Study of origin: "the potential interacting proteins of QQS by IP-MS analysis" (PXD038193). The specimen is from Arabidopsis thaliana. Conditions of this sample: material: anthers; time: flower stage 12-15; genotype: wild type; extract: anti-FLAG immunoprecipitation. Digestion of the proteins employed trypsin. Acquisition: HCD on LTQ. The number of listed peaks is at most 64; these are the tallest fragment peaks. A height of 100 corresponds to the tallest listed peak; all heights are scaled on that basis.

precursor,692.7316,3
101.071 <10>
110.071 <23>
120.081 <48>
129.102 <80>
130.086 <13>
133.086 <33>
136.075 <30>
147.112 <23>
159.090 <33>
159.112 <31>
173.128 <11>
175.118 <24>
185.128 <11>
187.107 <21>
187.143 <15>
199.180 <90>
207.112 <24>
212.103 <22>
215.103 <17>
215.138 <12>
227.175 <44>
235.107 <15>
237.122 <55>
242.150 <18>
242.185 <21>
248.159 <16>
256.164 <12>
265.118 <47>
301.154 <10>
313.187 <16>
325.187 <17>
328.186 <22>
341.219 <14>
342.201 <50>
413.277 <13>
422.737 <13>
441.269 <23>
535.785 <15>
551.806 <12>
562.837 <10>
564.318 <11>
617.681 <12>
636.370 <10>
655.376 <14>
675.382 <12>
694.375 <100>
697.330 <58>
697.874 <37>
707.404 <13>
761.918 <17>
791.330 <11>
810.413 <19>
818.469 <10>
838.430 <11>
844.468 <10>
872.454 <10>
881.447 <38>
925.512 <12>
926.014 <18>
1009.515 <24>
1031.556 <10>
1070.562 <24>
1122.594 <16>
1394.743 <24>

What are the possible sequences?
1. LLDVLKPNLPEHAFLQTK [99%]

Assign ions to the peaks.
- 101.071: immonium Q
- 110.071: immonium H
- 120.081: immonium F
- 129.102: y1-H2O
- 130.086: y1-NH3
- 147.112: y1
- 199.180: a2
- 227.175: b2
- 248.159: y2
- 325.187: int PNL
- 328.186: int LDV
- 342.201: b3
- 413.277: a4
- 422.737: y7^2
- 441.269: b4
- 535.785: y9^2
- 636.370: y5
- 697.874: y12^2
- 707.404: y6
- 761.918: y13^2
- 818.469: y14^2
- 844.468: y7
- 925.512: y16^2
- 926.014: y16^2 13C
- 1070.562: y9
- 1394.743: y12

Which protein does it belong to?
Clathrin heavy chain 1 (CHC1, Q0WNJ6), residues 580 to 597 (other genes whose proteins hold it: 3).

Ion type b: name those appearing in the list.
b2, b3 and b4.

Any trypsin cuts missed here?
Zero missed sites.

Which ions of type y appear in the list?
y1, y2, y5, y6, y7, y9, y12, y13, y14 and y16.